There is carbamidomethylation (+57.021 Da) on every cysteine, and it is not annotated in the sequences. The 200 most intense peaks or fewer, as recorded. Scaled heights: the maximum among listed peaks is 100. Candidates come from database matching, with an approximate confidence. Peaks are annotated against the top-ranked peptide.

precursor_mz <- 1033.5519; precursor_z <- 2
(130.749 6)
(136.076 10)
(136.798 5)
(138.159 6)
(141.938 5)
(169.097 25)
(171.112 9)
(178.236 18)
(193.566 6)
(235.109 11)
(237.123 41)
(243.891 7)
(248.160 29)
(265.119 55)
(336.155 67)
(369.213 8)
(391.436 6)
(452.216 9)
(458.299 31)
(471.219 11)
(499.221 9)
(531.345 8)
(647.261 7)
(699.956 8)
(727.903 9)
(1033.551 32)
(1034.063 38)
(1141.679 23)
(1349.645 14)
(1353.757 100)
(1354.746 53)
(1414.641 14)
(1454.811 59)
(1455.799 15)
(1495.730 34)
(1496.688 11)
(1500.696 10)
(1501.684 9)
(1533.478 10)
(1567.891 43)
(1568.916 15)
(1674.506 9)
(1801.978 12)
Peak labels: y2 = 248.160; y4 = 458.299; y9 = 1141.679; y11 = 1353.757; y12 = 1454.811; y12^2+ = 727.903; y13 = 1567.891; y15 = 1801.978; b2 = 265.119; b3 = 336.155; b4 = 499.221; b12 = 1495.730; a2 = 237.123; precursor^2+ = 1033.551; internal YA = 235.109; Y immonium = 136.076
Proposed peptide: TYAYLTPDLWRDIPLTK (firm, 99%)
Theoretical neutral mass: 2065.0884 Da | Matched intensity: 62% | Cleavages seen: 9 of 16 | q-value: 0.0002 | Observed mass: 2065.089 Da

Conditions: Organisms in this study: Spodoptera frugiperda and Trichoplusia ni. Conditions of this sample: strain: High Five; material: cells; extract: tryptic peptides, high pH reversed-phase prefractionated; method: MaxQuant Andromeda peak list, HCD FTMS. The enzyme used for digestion was trypsin. Processing: isotope clusters collapsed and converted to charge 1; other peaks left as measured.